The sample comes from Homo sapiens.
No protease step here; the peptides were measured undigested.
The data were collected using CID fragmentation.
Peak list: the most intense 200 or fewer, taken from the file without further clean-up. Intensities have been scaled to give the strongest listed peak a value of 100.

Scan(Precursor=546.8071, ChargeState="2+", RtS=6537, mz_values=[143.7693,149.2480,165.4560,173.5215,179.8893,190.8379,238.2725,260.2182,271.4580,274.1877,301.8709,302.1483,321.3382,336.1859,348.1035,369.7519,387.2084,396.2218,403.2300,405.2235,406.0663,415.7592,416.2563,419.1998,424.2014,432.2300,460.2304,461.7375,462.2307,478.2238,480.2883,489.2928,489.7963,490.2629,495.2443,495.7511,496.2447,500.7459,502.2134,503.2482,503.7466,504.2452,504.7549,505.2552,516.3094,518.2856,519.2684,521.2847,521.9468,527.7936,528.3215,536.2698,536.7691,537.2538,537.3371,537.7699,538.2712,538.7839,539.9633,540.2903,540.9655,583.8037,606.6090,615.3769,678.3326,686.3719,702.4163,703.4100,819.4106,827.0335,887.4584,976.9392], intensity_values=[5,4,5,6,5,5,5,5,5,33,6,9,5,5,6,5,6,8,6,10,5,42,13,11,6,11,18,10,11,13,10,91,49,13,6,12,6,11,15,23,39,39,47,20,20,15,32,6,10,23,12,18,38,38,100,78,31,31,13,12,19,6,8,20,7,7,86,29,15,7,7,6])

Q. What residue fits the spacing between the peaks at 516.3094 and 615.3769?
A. A residue mass of 99.0684, that of valine (V), matches the observed gap of 99.0675.

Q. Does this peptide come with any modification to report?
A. None to report.

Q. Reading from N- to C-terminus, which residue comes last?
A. The residue is arginine (R).

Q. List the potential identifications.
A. {"DFKSVLEVR": "99%"}

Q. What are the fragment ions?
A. y2 (274.1877), y3 (403.2300), y4 (516.3094), y5 (615.3769), y6 (702.4163), y7^2+ (415.7592), y8^2+ (489.2928), b4 (478.2238), y8-H2O^2+ (480.2883), y8^2+ iso1 (489.7963)

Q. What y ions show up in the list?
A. y2, y3, y4, y5, y6, y7 and y8.

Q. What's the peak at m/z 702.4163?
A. The peak at m/z 702.4163 is y6: the last 6 residues (SVLEVR), charge 1+.

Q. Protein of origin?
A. Syntaxin-5 (STX5, Q13190), residues 189 to 197.

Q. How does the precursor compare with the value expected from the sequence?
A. Calc. m/z 546.8060, error +2.0 ppm.